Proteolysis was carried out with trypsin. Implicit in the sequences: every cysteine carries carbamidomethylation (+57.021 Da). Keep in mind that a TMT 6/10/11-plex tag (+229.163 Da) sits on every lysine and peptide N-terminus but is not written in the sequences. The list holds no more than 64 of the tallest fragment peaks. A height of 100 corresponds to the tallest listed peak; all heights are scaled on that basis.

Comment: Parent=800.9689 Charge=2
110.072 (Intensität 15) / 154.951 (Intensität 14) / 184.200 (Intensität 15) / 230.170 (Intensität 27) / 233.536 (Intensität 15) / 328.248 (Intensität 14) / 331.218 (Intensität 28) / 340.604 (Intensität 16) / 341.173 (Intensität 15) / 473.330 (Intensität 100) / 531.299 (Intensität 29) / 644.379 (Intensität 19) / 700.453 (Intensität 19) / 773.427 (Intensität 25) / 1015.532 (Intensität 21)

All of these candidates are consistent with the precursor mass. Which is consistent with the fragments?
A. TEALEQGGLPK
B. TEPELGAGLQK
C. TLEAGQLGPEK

Option A, TEALEQGGLPK. The matched b and y ions number 7 for A, 1 for B and 2 for C.

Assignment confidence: confident, 99%
Matched peaks:
cleaved tag: 230.170
b1+: 331.218
y2+: 473.330
b3+: 531.299
b4+: 644.379
y5+: 700.453
b5+: 773.427
b8+: 1015.532